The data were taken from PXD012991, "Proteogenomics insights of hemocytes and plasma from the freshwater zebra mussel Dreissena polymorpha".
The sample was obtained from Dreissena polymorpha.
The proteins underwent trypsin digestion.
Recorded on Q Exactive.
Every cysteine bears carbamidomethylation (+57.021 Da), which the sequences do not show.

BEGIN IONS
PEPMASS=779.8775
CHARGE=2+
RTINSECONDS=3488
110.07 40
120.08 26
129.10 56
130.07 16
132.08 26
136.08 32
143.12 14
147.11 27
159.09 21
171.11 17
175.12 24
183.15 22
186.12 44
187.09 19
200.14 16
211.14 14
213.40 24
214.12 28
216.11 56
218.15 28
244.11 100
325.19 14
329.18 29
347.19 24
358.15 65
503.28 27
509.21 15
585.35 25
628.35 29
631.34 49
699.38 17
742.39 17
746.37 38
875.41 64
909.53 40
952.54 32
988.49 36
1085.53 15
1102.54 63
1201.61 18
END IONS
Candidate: GWNVNIEDGAGVEAK
Confidence: very strong, 99%
Runners-up: none close
Precursor mass error: -1.2 ppm
Explained intensity: 62%
Taxon: Dreissena polymorpha
Precursor neutral mass: 1557.740 Da
Interpreted peaks:
m/z 129.10: y1-H2O
m/z 147.11: y1
m/z 159.09: immonium W
m/z 186.12: internal-NV-CO
m/z 200.14: y2-H2O
m/z 214.12: internal-NV
m/z 216.11: a2
m/z 218.15: y2
m/z 244.11: b2
m/z 329.18: y3-H2O
m/z 347.19: y3
m/z 358.15: b3
m/z 503.28: y5
m/z 631.34: y7
m/z 746.37: y8
m/z 875.41: y9
m/z 988.49: y10
m/z 1102.54: y11
m/z 1201.61: y12